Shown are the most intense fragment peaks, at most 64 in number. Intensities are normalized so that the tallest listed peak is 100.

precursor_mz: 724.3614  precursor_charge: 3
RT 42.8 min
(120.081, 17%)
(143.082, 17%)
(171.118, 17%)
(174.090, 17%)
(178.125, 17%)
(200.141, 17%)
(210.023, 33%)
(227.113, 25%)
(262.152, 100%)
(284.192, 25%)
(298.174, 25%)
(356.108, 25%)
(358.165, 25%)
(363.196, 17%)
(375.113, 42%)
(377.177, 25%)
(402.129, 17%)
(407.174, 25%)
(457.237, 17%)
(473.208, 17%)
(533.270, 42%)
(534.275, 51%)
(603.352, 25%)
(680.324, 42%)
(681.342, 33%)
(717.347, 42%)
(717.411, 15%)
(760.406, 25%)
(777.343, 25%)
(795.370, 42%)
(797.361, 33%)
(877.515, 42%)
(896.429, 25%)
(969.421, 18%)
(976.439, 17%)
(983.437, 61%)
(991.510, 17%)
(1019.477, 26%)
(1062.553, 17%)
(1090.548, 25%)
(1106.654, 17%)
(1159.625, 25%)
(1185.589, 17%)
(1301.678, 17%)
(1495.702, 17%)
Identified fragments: y2+ 262.152, y3+ 377.177, y5+ 533.270, y6+ 680.324, y7+ 795.370, y8+ 896.429, y9+ 983.437, b3+ 284.192, b6+ 603.352, y7-H2O+ 777.343, immonium F 120.081
Rank 1: GIIGYVEEDLVSTDFVGDSR
How sure: 0.90
PTMs: none
Molecular formula: C95H147N23O35
Bond coverage: 9 of 19
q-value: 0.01
Neutral mass: 2170.062 Da
Order not shown by the fragments: G1-I3, G4-V6, E7-V11, V16-G17, S19-R20

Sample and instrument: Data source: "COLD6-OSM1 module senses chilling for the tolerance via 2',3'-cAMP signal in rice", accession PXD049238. Sample: Oryza sativa. Experimental condition: material: seedlings; genotype: COLD6ind-GFP transgenic; treatment: chilling 4 °C; time: 1 h chilling, three-leaf stage; extract: anti-GFP immunoprecipitate. Digest: trypsin. Measured on TripleTOF 5600.